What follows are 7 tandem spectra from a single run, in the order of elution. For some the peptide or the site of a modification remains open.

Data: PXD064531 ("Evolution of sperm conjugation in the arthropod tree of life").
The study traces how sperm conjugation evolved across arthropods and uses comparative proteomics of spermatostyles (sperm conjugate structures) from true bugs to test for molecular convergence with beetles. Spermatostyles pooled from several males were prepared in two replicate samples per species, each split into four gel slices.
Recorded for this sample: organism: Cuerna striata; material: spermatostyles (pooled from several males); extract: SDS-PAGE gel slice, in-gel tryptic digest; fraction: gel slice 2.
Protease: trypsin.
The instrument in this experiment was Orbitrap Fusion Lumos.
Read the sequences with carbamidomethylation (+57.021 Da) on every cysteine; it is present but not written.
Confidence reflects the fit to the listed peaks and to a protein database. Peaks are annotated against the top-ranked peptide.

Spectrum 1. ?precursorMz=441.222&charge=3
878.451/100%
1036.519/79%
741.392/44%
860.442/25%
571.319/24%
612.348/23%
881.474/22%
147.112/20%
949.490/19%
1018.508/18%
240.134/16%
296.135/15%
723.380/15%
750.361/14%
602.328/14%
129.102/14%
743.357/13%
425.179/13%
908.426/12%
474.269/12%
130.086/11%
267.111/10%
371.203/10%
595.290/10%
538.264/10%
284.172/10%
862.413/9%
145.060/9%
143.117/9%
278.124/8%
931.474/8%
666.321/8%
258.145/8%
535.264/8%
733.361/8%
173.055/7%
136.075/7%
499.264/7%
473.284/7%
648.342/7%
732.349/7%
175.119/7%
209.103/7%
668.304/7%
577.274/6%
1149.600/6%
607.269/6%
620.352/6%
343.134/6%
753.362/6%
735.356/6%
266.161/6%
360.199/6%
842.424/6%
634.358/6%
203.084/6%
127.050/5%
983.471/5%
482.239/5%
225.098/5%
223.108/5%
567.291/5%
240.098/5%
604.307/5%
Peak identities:
- y1, 147.112
- y2, 284.172
- y3, 371.203
- y4, 499.264
- y5, 612.348
- y6, 741.392
- y7, 878.451
- y8, 949.490
- y9, 1036.519
- y10, 1149.600
- b2, 173.055
- y1-H2O, 129.102
- y1-NH3, 130.086
- y2-H2O, 266.161
- y4-NH3, 482.239
- y6-H2O, 723.380
- y7-H2O, 860.442
- y8-H2O, 931.474
- y9-H2O, 1018.508
- a2, 145.060
- a3, 258.145
- internal AH, 209.103
- internal SH, 225.098
- internal HE, 267.111
- internal SAH-H2O, 278.124
- internal SAH, 296.135
- internal SAHE, 425.179
Peptide: DGISAHELQSHK [99%]

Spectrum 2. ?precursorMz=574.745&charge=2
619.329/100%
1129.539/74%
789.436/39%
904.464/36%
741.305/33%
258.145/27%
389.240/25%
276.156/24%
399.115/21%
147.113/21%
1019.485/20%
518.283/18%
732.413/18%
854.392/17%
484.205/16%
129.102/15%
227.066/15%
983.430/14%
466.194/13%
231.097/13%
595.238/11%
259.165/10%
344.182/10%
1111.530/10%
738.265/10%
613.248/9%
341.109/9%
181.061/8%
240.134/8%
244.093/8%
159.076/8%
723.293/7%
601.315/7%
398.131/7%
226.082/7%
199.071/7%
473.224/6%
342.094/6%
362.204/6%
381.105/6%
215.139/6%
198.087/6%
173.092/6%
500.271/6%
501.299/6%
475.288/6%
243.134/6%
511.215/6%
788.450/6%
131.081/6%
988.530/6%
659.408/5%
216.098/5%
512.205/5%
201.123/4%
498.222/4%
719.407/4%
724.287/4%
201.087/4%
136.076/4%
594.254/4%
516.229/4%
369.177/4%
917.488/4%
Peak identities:
- y5, 738.265
Peptide: (pyro)-QVTVNCCER [60%]
Probable co-eluting peptide: QDNGITEIEK, 2+, precursor 573.79. Ions: y1 147.113, b2 244.093, y2 276.156, y3 389.240, y4 518.283, y5 619.329, y6 732.413, y7 789.436

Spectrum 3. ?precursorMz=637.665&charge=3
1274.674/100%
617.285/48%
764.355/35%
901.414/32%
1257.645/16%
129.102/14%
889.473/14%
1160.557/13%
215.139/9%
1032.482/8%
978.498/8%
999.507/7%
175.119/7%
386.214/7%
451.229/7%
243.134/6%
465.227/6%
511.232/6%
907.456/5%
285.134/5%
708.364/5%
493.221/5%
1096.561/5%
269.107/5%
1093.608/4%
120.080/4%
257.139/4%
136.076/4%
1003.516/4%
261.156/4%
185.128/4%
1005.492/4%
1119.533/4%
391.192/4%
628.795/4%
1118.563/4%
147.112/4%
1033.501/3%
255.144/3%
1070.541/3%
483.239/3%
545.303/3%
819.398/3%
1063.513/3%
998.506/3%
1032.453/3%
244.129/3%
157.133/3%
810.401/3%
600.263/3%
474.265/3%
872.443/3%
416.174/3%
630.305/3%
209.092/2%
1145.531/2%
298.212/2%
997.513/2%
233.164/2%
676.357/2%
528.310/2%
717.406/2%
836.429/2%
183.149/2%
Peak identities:
- y1, 147.112
- y2, 261.156
- y6, 717.406
- y9, 1070.541
- b2, 244.129
- y1-H2O, 129.102
- y15-H2O 2+, 889.473
Peptide: DKNQELISEHTIEINK [90%]
Probable co-eluting peptide: ELMHFPESER, 2+, precursor 637.80. Ions: y1 175.119, b2 243.134, y3 391.192, b4 511.232, y5 617.285, y6 764.355, y7 901.414, y8 1032.453, y9 1145.531

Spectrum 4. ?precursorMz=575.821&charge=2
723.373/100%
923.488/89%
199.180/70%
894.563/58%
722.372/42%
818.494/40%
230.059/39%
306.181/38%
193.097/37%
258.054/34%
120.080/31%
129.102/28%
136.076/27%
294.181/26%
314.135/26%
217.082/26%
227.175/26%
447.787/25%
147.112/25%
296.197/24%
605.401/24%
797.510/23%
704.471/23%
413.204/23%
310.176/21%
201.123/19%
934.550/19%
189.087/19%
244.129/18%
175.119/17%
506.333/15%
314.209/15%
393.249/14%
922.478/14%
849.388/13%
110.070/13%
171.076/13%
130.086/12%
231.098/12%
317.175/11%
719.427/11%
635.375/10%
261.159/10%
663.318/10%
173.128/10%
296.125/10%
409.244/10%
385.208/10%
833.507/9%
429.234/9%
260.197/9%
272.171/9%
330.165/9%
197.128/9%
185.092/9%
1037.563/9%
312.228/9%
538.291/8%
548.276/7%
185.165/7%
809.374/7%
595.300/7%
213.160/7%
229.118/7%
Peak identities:
- y1, 147.112
- y2, 310.176
- y3, 409.244
- y4, 538.291
- b2, 201.123
- y1-H2O, 129.102
- y1-NH3, 130.086
- a2, 173.128
- imm(Y), 136.076
Peptide: ISADLIEVYK [90%]

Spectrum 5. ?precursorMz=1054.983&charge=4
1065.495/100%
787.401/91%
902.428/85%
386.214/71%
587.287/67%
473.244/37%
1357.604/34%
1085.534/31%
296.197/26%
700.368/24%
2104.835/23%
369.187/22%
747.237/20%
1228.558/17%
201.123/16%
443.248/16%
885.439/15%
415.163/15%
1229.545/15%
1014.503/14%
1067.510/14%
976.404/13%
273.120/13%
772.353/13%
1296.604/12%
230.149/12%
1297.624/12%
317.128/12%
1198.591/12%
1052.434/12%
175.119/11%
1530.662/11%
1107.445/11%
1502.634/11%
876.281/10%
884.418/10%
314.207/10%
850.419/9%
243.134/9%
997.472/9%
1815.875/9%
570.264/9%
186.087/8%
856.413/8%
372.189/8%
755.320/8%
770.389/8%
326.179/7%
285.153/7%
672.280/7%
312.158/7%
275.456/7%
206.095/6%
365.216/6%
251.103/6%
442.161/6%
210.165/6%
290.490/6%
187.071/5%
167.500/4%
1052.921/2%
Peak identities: -
Peptide: not identified

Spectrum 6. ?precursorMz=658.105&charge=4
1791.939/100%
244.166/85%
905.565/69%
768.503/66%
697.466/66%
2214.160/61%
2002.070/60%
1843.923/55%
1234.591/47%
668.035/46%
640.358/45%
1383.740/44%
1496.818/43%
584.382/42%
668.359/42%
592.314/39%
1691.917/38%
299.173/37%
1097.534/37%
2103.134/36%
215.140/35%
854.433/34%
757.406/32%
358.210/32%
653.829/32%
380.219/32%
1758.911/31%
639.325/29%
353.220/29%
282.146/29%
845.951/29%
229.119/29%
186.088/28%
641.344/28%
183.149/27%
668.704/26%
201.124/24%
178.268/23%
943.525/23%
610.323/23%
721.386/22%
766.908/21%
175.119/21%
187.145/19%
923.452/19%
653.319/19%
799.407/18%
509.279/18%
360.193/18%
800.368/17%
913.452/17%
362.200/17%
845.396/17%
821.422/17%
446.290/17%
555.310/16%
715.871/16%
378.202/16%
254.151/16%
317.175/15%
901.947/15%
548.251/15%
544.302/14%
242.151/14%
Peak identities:
- y2, 244.166
- y3, 358.210
- y5, 584.382
- y6, 697.466
- y7, 768.503
- y8, 905.565
- y12, 1383.740
- y13, 1496.818
- y15 2+, 845.951
- y16, 1791.939
- y18, 2002.070
- y18 3+, 668.035
- y19, 2103.134
- b2, 186.088
- b3, 299.173
- y20-H2O, 2214.160
- b3-NH3, 282.146
- b5-H2O, 509.279
- b6-H2O, 610.323
- b14-H2O 2+, 715.871
- b17-H2O, 1843.923
- internal LT-CO, 187.145
- internal IS, 201.124
- internal LT, 215.140
- internal VE, 229.119
Peptide: QGLVETPLTGHISDFEHAILINPK [99%]

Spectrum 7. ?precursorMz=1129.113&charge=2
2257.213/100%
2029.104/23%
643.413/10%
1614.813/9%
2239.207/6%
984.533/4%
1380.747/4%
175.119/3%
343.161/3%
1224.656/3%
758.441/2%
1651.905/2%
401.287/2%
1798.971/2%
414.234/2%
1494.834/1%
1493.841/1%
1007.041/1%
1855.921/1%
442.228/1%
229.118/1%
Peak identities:
- y1, 175.119
- y3, 401.287
- y5, 643.413
- y6, 758.441
- y8, 984.533
- y18, 2029.104
- b2, 229.118
- b3, 343.161
- b4, 442.228
- b15, 1614.813
- y10-NH3, 1224.656
- y12-NH3, 1380.747
- y13-NH3, 1493.841
- y15-NH3, 1651.905
- y16-NH3, 1798.971
- a4, 414.234
- precursor, 2257.213
- y13-NH3 isotope, 1494.834
Peptide: IDNVFSALGVTRPEDIELLR [90%]